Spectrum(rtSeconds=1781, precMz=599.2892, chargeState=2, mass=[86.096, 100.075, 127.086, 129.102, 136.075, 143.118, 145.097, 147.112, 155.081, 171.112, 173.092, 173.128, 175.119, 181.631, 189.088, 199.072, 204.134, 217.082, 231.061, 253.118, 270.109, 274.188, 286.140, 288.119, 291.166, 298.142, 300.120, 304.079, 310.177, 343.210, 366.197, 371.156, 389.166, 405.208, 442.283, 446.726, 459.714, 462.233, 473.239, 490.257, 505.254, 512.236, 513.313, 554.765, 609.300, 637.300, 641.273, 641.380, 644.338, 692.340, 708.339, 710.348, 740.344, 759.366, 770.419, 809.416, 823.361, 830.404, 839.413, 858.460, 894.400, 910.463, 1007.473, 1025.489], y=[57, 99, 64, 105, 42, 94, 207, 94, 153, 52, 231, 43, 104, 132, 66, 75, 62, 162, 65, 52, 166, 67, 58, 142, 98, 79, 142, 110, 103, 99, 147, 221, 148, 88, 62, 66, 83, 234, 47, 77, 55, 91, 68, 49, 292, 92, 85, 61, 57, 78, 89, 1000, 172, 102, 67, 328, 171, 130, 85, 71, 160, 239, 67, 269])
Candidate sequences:
1. ATDTVTFGNSGK (0.99)
Modifications: none
Molecular formula: C50H80N14O20
Cleavages seen: 10 of 11
Measured neutral mass: 1196.564 Da
Specificity: one end was not made by the enzyme
Order taken from the database: A1-T2
Interpreted peaks: 129.10 (y(1)-H2O), 145.10 (a(2)), 147.11 (y(1)), 155.08 (b(2)-H2O), 173.09 (b(2)), 189.09 (internal-TD-CO), 199.07 (internal-TD-H2O), 204.13 (y(2)), 217.08 (internal-TD), 270.11 (b(3)-H2O), 288.12 (b(3)), 291.17 (y(3)), 371.16 (b(4)-H2O), 389.17 (b(4)), 405.21 (y(4)), 446.73 (y(9)-H2O^2), 462.23 (y(5)), 554.77 (y(11)-H2O^2), 609.30 (y(6)), 692.34 (y(7)-H2O), 710.35 (y(7)), 809.42 (y(8)), 910.46 (y(9)), 1007.47 (y(10)-H2O), 1025.49 (y(10))

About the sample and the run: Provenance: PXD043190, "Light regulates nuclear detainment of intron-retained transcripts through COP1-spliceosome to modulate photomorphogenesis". The sample comes from Arabidopsis thaliana. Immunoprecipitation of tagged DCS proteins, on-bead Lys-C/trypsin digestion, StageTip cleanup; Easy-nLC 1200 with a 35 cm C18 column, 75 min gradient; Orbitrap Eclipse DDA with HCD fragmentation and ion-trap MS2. Experimental condition: genotype: DCS2 overexpression (YFP tag); treatment: immunoprecipitation bait DCS2 (YFP tag). Peptides were produced with trypsin as the protease. MS2 fragmentation method: HCD.